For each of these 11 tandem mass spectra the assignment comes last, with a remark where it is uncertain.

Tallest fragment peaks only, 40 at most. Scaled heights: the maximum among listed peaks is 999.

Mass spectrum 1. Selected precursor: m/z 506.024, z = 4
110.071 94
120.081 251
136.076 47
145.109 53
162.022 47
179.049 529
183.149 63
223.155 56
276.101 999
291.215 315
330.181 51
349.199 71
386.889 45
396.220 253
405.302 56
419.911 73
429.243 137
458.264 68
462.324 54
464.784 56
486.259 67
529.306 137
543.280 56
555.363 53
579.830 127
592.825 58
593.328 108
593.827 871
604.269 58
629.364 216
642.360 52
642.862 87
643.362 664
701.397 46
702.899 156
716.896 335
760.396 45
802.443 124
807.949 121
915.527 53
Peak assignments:
179.05  y1
276.10  y2
349.20  b2
486.26  b3
543.28  b4
464.78  b6^2
529.31  b7^2
593.83  b8^2
396.22  b8^3
643.36  b9^2
429.24  b9^3
716.90  b10^2
807.95  b12-H2O^2
458.26  a3
110.07  immonium H
120.08  immonium F
145.11  tag ion
Peptide call: (itraq4)-GFHGIK(itraq4)EEVFLSIPC(cam) (prob. 0.99)
Modified residues: an iTRAQ 4-plex tag on the N-terminus, an iTRAQ 4-plex tag on K6 and carbamidomethylation on C15; Chemical formula: C88[13C]6H145N21[15N]2O24S; Theoretical neutral mass: 2020.0696 Da; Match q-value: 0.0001; Source protein: L-lactate dehydrogenase C chain (Ldhc, P00342)

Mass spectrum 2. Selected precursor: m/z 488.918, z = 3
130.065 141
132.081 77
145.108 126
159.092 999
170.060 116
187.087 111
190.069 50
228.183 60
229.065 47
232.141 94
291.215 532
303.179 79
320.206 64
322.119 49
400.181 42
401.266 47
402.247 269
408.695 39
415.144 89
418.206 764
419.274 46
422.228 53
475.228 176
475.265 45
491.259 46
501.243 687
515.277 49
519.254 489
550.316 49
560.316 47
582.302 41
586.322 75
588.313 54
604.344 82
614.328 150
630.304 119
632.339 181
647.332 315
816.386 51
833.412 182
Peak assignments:
291.22  y1
419.27  y2
550.32  y3
647.33  y4
833.41  y5
232.14  b1
303.18  b2
418.21  b3
519.25  b4
632.34  b5
401.27  y2-H2O
402.25  y2-NH3
630.30  y4-NH3
816.39  y5-NH3
408.70  y5-NH3^2
501.24  b4-H2O
614.33  b5-H2O
491.26  a4
604.34  a5
229.07  N(-nh3)M internal
415.14  WN(-nh3)M internal
159.09  immonium W
145.11  tag ion
Peptide call: (itraq4)-SADTLWN(-nh3)MQK(itraq4) (prob. 0.75)

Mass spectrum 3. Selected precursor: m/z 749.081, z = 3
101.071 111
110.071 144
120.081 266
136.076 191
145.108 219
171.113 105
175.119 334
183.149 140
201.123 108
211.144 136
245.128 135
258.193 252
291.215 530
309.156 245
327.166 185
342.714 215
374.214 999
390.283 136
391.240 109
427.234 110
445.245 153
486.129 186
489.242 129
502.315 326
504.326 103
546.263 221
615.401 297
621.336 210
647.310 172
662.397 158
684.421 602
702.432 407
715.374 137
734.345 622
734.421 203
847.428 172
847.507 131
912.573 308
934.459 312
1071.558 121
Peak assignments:
175.12  y1
374.21  y3
489.24  y4
245.13  y4^2
546.26  y5
647.31  y6
734.35  y7
847.43  y8
934.46  y9
258.19  b1
502.32  b3
615.40  b4
702.43  b5
912.57  b7
715.37  y14-NH3^2
684.42  b5-H2O
183.15  PL-CO internal
201.12  IS internal
211.14  PL internal
445.25  PFIS internal
101.07  immonium Q
120.08  immonium F
145.11  tag ion
Peptide call: (itraq4)-IPFISPLLSAQSISTGN(deam)QAR (prob. 0.98)
Modified residues: an iTRAQ 4-plex tag on the N-terminus and deamidation on N17; Chemical formula: C97[13C]3H165N26[15N]O31; Theoretical neutral mass: 2244.2236 Da; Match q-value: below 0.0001; Source protein: Acrosin-binding protein (Acrbp, Q3V140)

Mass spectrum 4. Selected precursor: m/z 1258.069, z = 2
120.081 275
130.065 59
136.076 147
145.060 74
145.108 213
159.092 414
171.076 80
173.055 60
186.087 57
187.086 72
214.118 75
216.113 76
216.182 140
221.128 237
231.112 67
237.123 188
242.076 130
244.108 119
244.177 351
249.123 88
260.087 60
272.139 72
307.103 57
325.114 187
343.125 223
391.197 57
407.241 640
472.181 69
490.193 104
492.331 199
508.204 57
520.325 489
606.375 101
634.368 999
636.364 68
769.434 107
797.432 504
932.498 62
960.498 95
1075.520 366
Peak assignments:
237.12  y2
244.18  b1
407.24  b2
520.33  b3
634.37  b4
797.43  b5
960.50  b6
1075.52  b7
216.18  a1
492.33  a3
606.38  a4
769.43  a5
932.50  a6
145.06  GS internal
173.06  N(deam)G internal
186.09  NA internal
214.12  NV internal
216.11  GW-CO internal
221.13  TF-CO internal
231.11  TF-H2O internal
242.08  N(deam)GS-H2O internal
244.11  GW internal
249.12  TF internal
260.09  N(deam)GS internal
391.20  YIN internal
120.08  immonium F
136.08  immonium Y
159.09  immonium W
145.11  tag ion
Peptide call: (itraq4)-VYINYYDMNAANVGWN(deam)GSTFA (prob. 0.65); alternatively (itraq4)-VYINYYDMNAAN(deam)VGWNGSTFA (prob. 0.05); alternatively (itraq4)-VYINYYDMN(deam)AANVGWNGSTFA (prob. 0.05)

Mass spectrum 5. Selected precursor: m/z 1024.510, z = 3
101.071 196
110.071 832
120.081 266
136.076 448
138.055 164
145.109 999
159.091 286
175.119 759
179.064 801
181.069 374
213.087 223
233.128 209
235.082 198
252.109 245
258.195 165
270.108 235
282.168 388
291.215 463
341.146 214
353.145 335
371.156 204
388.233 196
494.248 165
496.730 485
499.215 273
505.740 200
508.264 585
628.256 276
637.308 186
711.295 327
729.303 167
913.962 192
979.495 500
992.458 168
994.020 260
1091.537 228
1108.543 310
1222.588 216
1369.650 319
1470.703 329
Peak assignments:
175.12  y1
508.26  y3
637.31  y4
979.50  y7
1108.54  y8
1222.59  y9
1369.65  y10
1470.70  y11
282.17  b1
494.25  b3
505.74  b8^2
992.46  b8-H2O
496.73  b8-H2O^2
213.09  PN(deam) internal
252.11  NH internal
270.11  PN(deam)G internal
371.16  PN(deam)GT internal
499.22  PN(deam)GTQ internal
628.26  PN(deam)GTQE internal
101.07  immonium Q
110.07  immonium H
120.08  immonium F
159.09  immonium W
145.11  tag ion
Peptide call: (itraq4)-HPN(deam)GTQETILLNHTFNETQIEWFR selected as M+1 (prob. 0.90)
Modified residues: an iTRAQ 4-plex tag on the N-terminus and deamidation on N3; Chemical formula: C135[13C]3H204N37[15N]O42; Theoretical neutral mass: 3069.5066 Da; Source protein: Aconitate hydratase, mitochondrial (Aco2, Q99KI0)

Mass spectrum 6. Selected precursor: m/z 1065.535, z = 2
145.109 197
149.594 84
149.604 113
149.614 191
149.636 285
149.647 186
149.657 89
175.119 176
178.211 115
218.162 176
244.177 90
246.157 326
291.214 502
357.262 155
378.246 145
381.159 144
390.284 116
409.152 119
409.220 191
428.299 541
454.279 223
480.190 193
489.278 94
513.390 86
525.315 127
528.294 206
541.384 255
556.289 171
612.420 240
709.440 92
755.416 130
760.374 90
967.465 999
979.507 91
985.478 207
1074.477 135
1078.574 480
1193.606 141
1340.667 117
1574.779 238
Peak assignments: -
Peptide call: unidentified

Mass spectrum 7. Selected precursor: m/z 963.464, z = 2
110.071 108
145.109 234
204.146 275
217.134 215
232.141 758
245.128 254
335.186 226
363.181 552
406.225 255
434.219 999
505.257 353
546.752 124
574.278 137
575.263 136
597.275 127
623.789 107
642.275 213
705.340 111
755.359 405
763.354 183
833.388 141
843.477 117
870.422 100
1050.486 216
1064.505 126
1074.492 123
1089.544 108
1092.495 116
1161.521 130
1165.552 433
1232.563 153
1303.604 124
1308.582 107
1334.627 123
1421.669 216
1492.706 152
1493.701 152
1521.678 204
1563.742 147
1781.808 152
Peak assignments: -
Peptide call: none found

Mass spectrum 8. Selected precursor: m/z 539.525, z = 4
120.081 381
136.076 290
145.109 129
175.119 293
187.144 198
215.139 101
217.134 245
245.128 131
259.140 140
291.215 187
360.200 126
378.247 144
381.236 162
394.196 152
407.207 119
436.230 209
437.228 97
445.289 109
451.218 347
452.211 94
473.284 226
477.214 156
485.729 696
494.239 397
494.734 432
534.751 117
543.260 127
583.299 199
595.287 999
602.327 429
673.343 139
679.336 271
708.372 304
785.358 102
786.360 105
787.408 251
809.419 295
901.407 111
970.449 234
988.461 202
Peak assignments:
175.12  y1
407.21  y3
494.24  y4
595.29  y5
708.37  y6
809.42  y7
381.24  b2
673.34  b4
394.20  b5^2
451.22  b6^2
988.46  b7
494.73  b7^2
543.26  b8^2
259.14  y2-NH3
477.21  y4-NH3
970.45  b7-H2O
485.73  b7-H2O^2
534.75  b8-NH3^2
187.14  LT-CO internal
215.14  LT internal
217.13  PF-CO internal
245.13  PF internal
120.08  immonium F
136.08  immonium Y
145.11  tag ion
Peptide call: (itraq4)-VHYENNSPFLTITSMTR selected as M+1 (prob. 0.99)
Modified residues: an iTRAQ 4-plex tag on the N-terminus; Chemical formula: C92[13C]3H148N25[15N]O29S; Theoretical neutral mass: 2153.0697 Da; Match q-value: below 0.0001; Source protein: Dolichyl-diphosphooligosaccharide--protein glycosyltransferase subunit 1 (Rpn1, Q91YQ5)

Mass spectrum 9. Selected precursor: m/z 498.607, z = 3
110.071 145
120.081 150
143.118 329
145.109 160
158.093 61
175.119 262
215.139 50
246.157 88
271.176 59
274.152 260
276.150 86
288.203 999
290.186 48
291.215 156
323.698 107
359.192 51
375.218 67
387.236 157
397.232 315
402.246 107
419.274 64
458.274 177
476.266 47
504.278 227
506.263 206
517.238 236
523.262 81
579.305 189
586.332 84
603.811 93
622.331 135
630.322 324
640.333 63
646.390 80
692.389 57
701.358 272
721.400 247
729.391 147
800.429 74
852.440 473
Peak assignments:
291.22  y1
419.27  y2
579.31  y3
692.39  y4
517.24  b3
630.32  b4
729.39  b5
800.43  b6
402.25  y2-NH3
145.11  tag ion
Peptide call: (itraq4)-NEELVALC(cam)QK(itraq4) selected as M+2 (prob. 0.98)
Modified residues: an iTRAQ 4-plex tag on the N-terminus, carbamidomethylation on C8 and an iTRAQ 4-plex tag on K10; Chemical formula: C58[13C]6H110N16[15N]2O20S; Theoretical neutral mass: 1490.8006 Da; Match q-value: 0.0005; Source protein: Beta-defensin 15 (Defb15, Q8R2I5)

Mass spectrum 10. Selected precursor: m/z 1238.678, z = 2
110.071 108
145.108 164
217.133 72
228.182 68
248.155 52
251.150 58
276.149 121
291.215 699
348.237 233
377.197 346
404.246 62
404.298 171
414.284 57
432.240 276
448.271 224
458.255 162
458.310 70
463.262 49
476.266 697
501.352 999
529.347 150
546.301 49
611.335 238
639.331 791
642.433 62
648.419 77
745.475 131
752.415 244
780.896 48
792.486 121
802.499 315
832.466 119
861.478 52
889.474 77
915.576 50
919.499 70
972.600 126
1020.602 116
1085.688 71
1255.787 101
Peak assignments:
291.22  y1
404.30  y2
501.35  y3
648.42  y4
745.48  y5
802.50  y6
915.58  y7
972.60  y8
1085.69  y9
1255.79  y11
276.15  b1
377.20  b2
476.27  b3
639.33  b4
752.42  b5
889.47  b6
780.90  b13^2
458.26  b3-H2O
248.16  a1
448.27  a3
611.34  a4
861.48  a6
251.15  LH internal
110.07  immonium H
145.11  tag ion
Peptide call: (itraq4)-MTVYLHSEN(deam)GILGLGPFPLK(itraq4) selected as M+1 (prob. 0.90)
Modified residues: an iTRAQ 4-plex tag on the N-terminus, deamidation on N9 and an iTRAQ 4-plex tag on K20; Chemical formula: C110[13C]6H183N25[15N]2O30S; Theoretical neutral mass: 2474.3487 Da

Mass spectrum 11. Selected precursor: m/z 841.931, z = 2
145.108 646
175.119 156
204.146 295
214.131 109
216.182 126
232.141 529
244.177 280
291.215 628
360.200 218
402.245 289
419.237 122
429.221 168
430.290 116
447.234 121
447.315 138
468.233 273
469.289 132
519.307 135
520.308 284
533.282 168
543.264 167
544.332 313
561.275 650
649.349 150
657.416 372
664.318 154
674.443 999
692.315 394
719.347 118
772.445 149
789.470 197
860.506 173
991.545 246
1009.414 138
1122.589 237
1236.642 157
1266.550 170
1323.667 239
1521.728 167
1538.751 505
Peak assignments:
291.22  y1
447.32  y2
674.44  y4
789.47  y5
860.51  y6
991.55  y7
1122.59  y8
1236.64  y9
1323.67  y10
232.14  b1
360.20  b2
447.23  b3
561.28  b4
692.32  b5
1009.41  b8
430.29  y2-NH3
544.33  y3-NH3
657.42  y4-NH3
772.45  y5-NH3
429.22  b3-H2O
543.26  b4-H2O
204.15  a1
419.24  a3
533.28  a4
664.32  a5
145.11  tag ion
Peptide call: (itraq4)-SQSNMMADINRK(itraq4) (prob. 0.99)
Modified residues: an iTRAQ 4-plex tag on the N-terminus and an iTRAQ 4-plex tag on K12; Chemical formula: C62[13C]6H119N21[15N]2O22S2; Theoretical neutral mass: 1681.8483 Da; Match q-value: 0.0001; Source protein: Flavin-containing monooxygenase (Gm4846, B2RWH8)

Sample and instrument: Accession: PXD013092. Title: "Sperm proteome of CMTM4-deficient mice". Taxonomy: Mus musculus. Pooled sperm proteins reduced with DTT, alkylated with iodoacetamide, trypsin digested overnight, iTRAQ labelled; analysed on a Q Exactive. Sample conditions: material: sperm; itraq mix: Cmtm4 knockout and wild type. The digestion used trypsin. Run on Q Exactive.